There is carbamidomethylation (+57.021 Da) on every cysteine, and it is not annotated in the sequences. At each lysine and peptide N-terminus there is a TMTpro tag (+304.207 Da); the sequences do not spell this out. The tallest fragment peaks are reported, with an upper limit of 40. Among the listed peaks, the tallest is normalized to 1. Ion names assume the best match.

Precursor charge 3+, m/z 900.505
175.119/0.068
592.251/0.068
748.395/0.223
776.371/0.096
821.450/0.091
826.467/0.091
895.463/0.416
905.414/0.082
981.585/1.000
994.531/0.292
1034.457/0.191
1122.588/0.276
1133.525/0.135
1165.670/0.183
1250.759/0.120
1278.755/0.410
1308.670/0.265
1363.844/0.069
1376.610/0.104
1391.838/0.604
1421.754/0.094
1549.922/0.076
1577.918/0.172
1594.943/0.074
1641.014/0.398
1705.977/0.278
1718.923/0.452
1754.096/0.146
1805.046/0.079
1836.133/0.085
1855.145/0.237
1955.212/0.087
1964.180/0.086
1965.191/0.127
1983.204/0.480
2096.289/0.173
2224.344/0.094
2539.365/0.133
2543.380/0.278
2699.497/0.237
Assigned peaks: 981.585 -> b3, 1391.838 -> b7, 1718.923 -> y16, 895.463 -> y9, 1278.755 -> b6, 994.531 -> y10, 1705.977 -> b9, 1122.588 -> y11, 1308.670 -> y12, 2699.497 -> prec, 748.395 -> y8, 1165.670 -> b5, 1577.918 -> b8, 1250.759 -> a6, 1421.754 -> y13, 1805.046 -> b10, 1549.922 -> a8, 1363.844 -> a7, 175.119 -> y1
Sequence: KEDPSLLWQVFGSATGVTR, probability 0.99
Mods: only the fixed ones
Calculated mass: 2698.4939 Da
Matched intensity: 62%
Bonds covered: 9 of 18
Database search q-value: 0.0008
Protein match: LOW QUALITY PROTEIN: voltage-dependent calcium channel subunit alpha-2/delta-2 (CACNA2D2, A0A9F5MX28)
Residues: 104-122
Organism: Python bivittatus
Residues whose order the peaks leave open: K1-D3, P4-S5, G12-T18

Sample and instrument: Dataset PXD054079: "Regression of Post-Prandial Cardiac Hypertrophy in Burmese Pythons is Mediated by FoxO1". The sample was obtained from Python bivittatus. The sample: material: heart ventricle tissue; mixed: pooled feeding timepoints (TMT multiplex). The protease used was trypsin. Instrument of acquisition: Q Exactive HF-X. The software merged each recognised isotope cluster into one peak at charge 1.